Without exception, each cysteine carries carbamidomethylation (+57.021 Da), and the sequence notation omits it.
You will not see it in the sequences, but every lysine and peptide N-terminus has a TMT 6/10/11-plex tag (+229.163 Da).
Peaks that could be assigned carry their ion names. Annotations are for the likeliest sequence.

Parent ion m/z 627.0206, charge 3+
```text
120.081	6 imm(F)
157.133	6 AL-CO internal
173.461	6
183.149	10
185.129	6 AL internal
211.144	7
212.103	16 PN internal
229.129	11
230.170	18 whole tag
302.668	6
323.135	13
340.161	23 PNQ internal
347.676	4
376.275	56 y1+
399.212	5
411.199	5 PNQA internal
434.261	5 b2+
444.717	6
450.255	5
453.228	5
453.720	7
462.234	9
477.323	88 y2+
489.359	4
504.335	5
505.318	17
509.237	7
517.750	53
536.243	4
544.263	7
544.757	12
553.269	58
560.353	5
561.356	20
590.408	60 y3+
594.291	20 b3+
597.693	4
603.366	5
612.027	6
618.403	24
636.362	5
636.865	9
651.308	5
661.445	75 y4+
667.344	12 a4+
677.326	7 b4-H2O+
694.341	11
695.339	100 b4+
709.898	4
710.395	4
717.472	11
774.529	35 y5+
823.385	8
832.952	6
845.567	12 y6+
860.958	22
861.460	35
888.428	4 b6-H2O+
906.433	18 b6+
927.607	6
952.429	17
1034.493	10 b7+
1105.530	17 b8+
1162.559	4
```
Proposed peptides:
* GFCTPNQALAITK, near certain
Mods: only the fixed ones; Backbone bonds with an ion: 10 of 12; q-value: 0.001; Protein match: Nuclear pore membrane glycoprotein 210-like (NUP210L, Q5VU65); Residues the ladder does not order: G1-F2, P5-N6

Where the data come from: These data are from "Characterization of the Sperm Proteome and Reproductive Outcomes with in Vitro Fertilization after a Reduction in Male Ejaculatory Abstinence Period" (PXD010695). The biological material was derived from Homo sapiens. The sample: material: sperm from semen; clinical group: normal. The proteins underwent trypsin digestion. MS instrument: Orbitrap Fusion | fragmentation: HCD.